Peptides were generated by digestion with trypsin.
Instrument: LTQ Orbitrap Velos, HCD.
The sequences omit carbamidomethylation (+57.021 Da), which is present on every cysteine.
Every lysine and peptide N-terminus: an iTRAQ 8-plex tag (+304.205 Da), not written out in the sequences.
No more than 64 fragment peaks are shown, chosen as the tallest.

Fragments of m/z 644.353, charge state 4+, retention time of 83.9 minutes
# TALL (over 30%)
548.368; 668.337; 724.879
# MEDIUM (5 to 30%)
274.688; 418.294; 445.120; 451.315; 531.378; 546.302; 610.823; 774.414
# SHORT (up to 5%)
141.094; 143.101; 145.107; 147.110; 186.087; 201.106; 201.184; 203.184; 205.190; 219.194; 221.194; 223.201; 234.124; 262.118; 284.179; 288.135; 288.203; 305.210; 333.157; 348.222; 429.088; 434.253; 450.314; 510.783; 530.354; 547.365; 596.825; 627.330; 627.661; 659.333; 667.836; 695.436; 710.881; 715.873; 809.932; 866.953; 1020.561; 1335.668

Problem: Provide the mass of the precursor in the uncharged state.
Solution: Taking the proton mass 1.00728 off the m/z and then multiplying by 4 gives 2573.383 Da.

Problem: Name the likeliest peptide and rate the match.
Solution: ERITSEAEDLVANFFPK
Confidence: 99%
Lower-ranked matches: -

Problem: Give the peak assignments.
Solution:
mz,ion
451.315,y1
548.368,y2
274.688,y2++
695.436,y3
348.222,y3++
434.253,b1
1020.561,b6
510.783,b6++
546.302,b7++
610.823,b8++
1335.668,b9
668.337,b9++
724.879,b10++
774.414,b11++
809.932,b12++
866.953,b13++
530.354,y2-H2O
659.333,b9-H2O++
715.873,b10-H2O++
186.087,int. AN
234.124,int. NF-CO
262.118,int. NF
333.157,int. ANF
305.210,intact tag

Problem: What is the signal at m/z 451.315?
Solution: m/z: 451.315 | Ion: y1 | Description: the last residue (K), charge 1+

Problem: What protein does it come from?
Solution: Proteasome activator complex subunit 3 (Psme3, F7EVD4, Rattus norvegicus), residues 54 to 70 (other genes whose proteins hold it: 1).